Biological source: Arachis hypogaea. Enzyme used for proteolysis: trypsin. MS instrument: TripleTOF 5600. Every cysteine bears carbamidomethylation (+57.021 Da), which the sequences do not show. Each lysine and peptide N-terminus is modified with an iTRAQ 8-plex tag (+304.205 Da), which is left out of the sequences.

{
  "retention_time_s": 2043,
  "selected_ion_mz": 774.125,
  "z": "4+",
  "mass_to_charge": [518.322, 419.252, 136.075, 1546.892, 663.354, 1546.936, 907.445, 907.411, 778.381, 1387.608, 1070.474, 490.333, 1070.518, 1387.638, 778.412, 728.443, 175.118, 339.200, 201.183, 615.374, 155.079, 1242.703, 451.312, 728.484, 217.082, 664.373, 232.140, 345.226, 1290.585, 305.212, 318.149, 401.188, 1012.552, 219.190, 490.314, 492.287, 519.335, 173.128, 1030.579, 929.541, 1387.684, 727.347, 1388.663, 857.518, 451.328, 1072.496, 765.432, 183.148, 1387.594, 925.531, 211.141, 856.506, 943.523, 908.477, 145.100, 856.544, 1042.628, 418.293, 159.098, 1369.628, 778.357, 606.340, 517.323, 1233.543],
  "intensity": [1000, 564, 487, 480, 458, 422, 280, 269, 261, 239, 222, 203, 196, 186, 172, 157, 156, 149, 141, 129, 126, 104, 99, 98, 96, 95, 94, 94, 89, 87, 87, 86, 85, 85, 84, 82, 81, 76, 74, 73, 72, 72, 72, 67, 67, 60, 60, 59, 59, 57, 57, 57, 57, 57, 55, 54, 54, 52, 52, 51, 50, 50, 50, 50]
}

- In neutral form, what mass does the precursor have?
  3092.471 Da. Working: subtract the proton mass 1.00728 from the m/z, then multiply by 4.

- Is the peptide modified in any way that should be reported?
  The answer is no.

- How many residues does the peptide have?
  Peptide length = 25 residues.

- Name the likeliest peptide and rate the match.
  NVPLQSSMTVTDEPGYYEDGNFGIR [confident]

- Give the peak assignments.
  518.322 (b2), 419.252 (b1), 136.075 (imm(Y)), 663.354 (y6), 907.411 (y8), 778.381 (y7), 1070.474 (y9), 490.333 (a2), 1387.638 (y12), 175.118 (y1), 339.200 (internal-PLQ), 615.374 (b3), 217.082 (internal-TD), 345.226 (y3), 1290.585 (y11), 305.212 (whole tag), 492.287 (y4), 1030.579 (b7), 183.148 (internal-PL-28), 925.531 (b6-18), 211.141 (internal-PL), 856.506 (b5), 1369.628 (y12-18), 606.340 (y5), 1233.543 (y10)

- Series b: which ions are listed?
  b1, b2, b3, b5 and b7.

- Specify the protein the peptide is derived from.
  Xaa-Pro aminopeptidase P (Ahy_B05g079414, A0A444Z9S5), residues 573 to 597.

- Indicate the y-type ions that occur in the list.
  y1, y3, y4, y5, y6, y7, y8, y9, y10, y11 and y12.

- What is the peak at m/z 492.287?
  m/z 492.287 corresponds to y4, i.e. the last 4 residues (FGIR), charge 1+.